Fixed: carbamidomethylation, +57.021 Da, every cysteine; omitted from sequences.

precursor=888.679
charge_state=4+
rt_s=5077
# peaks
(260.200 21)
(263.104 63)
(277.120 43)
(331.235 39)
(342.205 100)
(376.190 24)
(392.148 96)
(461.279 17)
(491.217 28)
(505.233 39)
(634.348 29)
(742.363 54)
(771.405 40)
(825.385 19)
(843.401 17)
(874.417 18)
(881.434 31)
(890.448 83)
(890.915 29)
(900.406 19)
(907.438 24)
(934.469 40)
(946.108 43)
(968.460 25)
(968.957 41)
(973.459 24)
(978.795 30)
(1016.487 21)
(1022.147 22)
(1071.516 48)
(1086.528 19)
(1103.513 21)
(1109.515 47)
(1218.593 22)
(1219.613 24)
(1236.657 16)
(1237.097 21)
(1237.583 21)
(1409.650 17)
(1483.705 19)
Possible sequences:
1. IIDFEVDTFNGEHVHLSDHQFHYHSTDALK - high, 99%
Modified residues: none
Elemental formula: C160H227N43O50
Bond coverage: 15 of 29
Protein match: Hemelipoglycoprotein, putative (IscW_ISCW021709, B7Q406)
Position in protein: 65-94
Measured neutral mass: 3550.687 Da
Residues whose order the peaks leave open: I1-D3, F4-E5, V6-D7, T8-E12, H13-V14, H15-L16, S17-D18, S25-D27, L29-K30
Labelled peaks: 260.20 (y2), 263.10 (internal DF), 277.12 (internal FE), 331.24 (y3), 342.21 (b3), 376.19 (internal IDF), 392.15 (internal DFE), 491.22 (internal DFEV), 505.23 (internal IDFE), 634.35 (y6), 742.36 (y12++), 771.41 (y7), 843.40 (y14++), 890.92 (y15-H2O++), 907.44 (y23+++), 934.47 (y8), 968.46 (y16++), 968.96 (b17-NH3++), 973.46 (b24+++), 978.80 (y25+++), 1071.52 (y9), 1086.53 (y18++), 1103.51 (b19++), 1218.59 (y10), 1409.65 (y24-NH3++), 1483.71 (y12)

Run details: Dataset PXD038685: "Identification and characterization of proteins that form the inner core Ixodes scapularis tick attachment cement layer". The study covers Ixodes scapularis and Oryctolagus cuniculus. Sample conditions: extract: urea protein extract, trypsin digest. Enzyme used for proteolysis: trypsin. The mass spectrometer was Q Exactive HF.